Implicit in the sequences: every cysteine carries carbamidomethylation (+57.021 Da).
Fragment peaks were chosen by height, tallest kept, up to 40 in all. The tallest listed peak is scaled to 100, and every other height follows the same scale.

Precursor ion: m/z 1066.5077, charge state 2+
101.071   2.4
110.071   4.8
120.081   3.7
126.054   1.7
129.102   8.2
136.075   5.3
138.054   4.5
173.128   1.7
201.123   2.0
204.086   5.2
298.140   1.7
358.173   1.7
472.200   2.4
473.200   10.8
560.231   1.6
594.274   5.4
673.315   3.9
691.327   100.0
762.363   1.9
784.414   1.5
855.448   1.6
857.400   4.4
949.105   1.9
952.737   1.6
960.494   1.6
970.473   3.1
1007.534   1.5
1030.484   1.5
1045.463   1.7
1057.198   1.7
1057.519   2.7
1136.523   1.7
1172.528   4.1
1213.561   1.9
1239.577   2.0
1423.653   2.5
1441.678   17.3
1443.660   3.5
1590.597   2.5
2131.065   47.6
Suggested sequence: IDENLKAADSDPTAPPYDSL
Reliability: strong, 90%
Runners-up: none
Monoisotopic mass: 2130.9957 Da
Precursor error: +2.4 ppm
Cleavages seen: 9 of 19
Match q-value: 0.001
Protein match: Cadherin-1 (Cdh1, P09803)
Position in protein: 813-832
Observed mass: 2131.001 Da
Fragment annotation: 136.075 immonium Y, 201.123 a2, 358.173 int PPY, 472.200 b4, 473.200 int PPYD, 560.231 int PPYDS, 594.274 y5, 673.315 y6-H2O, 691.327 y6, 762.363 y7, 784.414 b7, 855.448 b8, 970.473 b9, 1057.519 b10, 1172.528 b11, 1423.653 b14-H2O, 1441.678 b14

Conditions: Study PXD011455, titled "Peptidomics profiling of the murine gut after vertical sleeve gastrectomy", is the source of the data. Derived from Mus musculus. The sample: extract: 80% acetonitrile supernatant, HLB solid phase extraction, reduced and alkylated peptides. Data were acquired on peptides that had not been treated with a protease. Recorded on Q Exactive.